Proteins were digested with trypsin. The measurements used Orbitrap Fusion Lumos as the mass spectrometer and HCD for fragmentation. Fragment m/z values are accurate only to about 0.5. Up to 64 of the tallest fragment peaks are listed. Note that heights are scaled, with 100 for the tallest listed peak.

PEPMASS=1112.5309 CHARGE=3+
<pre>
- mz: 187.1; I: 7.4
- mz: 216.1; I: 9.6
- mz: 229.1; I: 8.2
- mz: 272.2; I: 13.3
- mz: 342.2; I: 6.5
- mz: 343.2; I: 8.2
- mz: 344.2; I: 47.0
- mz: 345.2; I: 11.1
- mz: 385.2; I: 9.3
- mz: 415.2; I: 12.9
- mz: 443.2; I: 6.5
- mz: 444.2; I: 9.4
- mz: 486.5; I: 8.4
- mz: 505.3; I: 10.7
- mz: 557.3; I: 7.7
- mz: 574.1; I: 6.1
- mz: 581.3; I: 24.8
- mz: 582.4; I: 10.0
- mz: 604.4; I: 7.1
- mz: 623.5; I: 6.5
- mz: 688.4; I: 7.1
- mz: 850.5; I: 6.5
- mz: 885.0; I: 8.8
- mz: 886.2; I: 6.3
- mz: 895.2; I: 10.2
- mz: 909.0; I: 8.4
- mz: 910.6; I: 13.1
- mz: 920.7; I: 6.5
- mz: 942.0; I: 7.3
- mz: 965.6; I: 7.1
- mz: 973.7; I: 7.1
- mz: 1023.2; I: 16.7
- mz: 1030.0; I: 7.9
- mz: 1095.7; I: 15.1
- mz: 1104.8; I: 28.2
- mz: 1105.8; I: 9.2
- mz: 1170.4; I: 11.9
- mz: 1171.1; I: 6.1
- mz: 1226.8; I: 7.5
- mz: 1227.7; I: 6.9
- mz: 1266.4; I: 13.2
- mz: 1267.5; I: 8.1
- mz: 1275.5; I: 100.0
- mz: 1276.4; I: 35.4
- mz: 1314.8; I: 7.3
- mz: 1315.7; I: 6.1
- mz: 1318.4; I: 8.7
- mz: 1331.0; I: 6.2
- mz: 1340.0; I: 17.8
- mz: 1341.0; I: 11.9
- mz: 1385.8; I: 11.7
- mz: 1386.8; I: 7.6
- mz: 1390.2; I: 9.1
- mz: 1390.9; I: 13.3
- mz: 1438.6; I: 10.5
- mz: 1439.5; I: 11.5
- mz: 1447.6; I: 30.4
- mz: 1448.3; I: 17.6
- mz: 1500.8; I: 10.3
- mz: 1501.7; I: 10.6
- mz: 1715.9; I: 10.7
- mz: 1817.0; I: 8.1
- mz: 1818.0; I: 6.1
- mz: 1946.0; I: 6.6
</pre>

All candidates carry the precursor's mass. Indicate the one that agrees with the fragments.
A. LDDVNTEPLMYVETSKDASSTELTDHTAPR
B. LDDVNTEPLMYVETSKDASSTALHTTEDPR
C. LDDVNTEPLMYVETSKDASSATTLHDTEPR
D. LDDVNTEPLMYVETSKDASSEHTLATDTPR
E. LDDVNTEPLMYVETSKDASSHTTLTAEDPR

A (LDDVNTEPLMYVETSKDASSTELTDHTAPR).

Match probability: 0.99
Marked peaks:
1275.5  y23^2+
344.2  b3
1447.6  y26^2+
1104.8  y20^2+
581.3  y5
1340.0  y24^2+
1023.2  y19^2+
1095.7  y20-H2O^2+
272.2  y2
1266.4  y23-H2O^2+
910.6  y8
415.2  a4
1170.4  y21^2+
1385.8  y13
1715.9  y16
1501.7  b13-H2O
1500.8  y14
582.4  y5 13C
444.2  y4
1390.2  y25^2+
909.0  y17^2+
343.2  y3
229.1  b2
1817.0  y17
557.3  b5
1386.8  y13 13C
1226.8  y22^2+
1314.8  y12
973.7  y18^2+
1946.0  y18
443.2  b4
1315.7  y12 13C